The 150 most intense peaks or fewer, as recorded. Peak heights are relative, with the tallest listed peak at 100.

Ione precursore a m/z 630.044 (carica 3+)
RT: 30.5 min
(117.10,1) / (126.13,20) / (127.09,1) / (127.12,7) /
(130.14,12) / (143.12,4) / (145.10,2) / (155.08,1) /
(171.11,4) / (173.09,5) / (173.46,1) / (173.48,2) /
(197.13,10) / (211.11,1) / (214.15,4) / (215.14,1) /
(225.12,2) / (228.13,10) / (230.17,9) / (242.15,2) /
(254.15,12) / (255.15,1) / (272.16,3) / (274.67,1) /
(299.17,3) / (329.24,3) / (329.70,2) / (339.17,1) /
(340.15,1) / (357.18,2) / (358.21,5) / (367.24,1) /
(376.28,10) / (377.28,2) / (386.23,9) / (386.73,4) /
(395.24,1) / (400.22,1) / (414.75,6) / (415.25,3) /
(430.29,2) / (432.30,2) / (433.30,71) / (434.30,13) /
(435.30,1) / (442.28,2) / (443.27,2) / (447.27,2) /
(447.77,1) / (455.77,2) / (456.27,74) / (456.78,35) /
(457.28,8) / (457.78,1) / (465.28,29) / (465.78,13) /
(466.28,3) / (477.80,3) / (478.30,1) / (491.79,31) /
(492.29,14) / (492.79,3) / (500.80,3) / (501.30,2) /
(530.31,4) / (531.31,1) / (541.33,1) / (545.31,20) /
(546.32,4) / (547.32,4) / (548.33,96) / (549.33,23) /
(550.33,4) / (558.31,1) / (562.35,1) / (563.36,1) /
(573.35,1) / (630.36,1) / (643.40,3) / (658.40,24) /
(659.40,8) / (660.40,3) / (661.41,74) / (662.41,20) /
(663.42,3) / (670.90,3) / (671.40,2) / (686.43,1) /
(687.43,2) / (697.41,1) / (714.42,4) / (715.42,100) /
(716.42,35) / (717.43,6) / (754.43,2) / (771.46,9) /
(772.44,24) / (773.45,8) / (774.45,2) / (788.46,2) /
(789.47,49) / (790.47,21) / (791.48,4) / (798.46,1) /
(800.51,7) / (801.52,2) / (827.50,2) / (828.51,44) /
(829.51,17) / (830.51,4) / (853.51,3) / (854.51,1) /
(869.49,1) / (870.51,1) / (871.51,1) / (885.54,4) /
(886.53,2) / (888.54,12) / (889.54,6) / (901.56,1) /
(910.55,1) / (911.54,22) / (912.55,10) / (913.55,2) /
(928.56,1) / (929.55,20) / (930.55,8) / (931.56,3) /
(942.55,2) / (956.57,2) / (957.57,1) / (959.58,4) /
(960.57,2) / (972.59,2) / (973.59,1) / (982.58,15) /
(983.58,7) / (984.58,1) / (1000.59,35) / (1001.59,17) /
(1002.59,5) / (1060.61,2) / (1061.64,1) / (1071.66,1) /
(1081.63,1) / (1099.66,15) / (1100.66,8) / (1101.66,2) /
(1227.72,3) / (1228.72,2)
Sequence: [TMT6plex]-VTDLGITAVQLDGK[TMT6plex] 0.99
Matched intensity: 77%
Backbone bonds with an ion: 13 of 13
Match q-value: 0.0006
Order not fixed by the main ion series: none
Fragment matches: 715.42 = b5 | 548.33 = y3 | 661.41 = y4 | 433.30 = y2 | 789.47 = y5 | 828.51 = b6 | 716.42 = b5 isotope | 1000.59 = b8 | 658.40 = b4 | 772.44 = y5-NH3 | 549.33 = y3 isotope | 911.54 = b7-H2O | 790.47 = y5 isotope | 662.41 = y4 isotope | 929.55 = b7 | 126.13 = reporter ion | 545.31 = b3 | 829.51 = b6 isotope | 1001.59 = b8 isotope | 1099.66 = b9 | 982.58 = b8-H2O | 434.30 = y2 isotope | 888.54 = y6 | 254.15 = int(GIT-H2O) | 130.14 = reporter ion | 376.28 = y1 | 912.55 = b7-H2O isotope | 228.13 = int(VQ) | 197.13 = int(IT-H2O) | 771.46 = y5-H2O | 386.23 = y5-H2O++ | 230.17 = whole tag | 930.55 = b7 isotope | 773.45 = y5-NH3 isotope | 1100.66 = b9 isotope | 659.40 = b4 isotope | 127.12 = reporter ion | 800.51 = a6 | 983.58 = b8-H2O isotope | 717.43 = b5 2nd isotope | 889.54 = y6 isotope | 173.09 = int(TA) | 1002.59 = b8 2nd isotope | 959.58 = y7 | 143.12 = int(LG-CO) | 830.51 = b6 2nd isotope | 546.32 = b3 isotope | 550.33 = y3 2nd isotope | 386.73 = y5-H2O++ isotope | 530.31 = y3-H2O | 791.48 = y5 2nd isotope | 214.15 = int(QL-CO) | 171.11 = int(LG) | 1227.72 = b10 | 660.40 = b4 2nd isotope | 272.16 = int(GIT) | 663.42 = y4 2nd isotope | 329.24 = b1 | 643.40 = y4-H2O | 931.56 = b7 2nd isotope | 299.17 = int(AVQ) | 1060.61 = y8 | 801.52 = a6 isotope | 960.57 = y7 isotope | 1228.72 = b10 isotope | 972.59 = a8 | 913.55 = b7-H2O 2nd isotope | 242.15 = int(QL) | 145.10 = int(TA-CO) | 357.18 = int(QLD) | 774.45 = y5-NH3 2nd isotope | 377.28 = y1 isotope | 430.29 = b2 | 942.55 = y7-NH3 | 687.43 = a5 | 274.67 = y3++ | 697.41 = b5-H2O | 155.08 = int(TA-H2O) | 255.15 = int(GIT-H2O) isotope | 435.30 = y2 2nd isotope | 395.24 = y5++ | 984.58 = b8-H2O 2nd isotope | 215.14 = int(IT) | 871.51 = y6-NH3 | 400.22 = int(TAVQ) | 901.56 = a7 | 1071.66 = a9 | 973.59 = a8 isotope

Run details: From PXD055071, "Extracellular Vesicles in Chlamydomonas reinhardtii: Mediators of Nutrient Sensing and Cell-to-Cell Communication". The sample derives from Chlamydomonas reinhardtii. Sample conditions: material: extracellular vesicles from culture medium. The protease here was trypsin. Fragmentation: HCD; instrument: Orbitrap Fusion.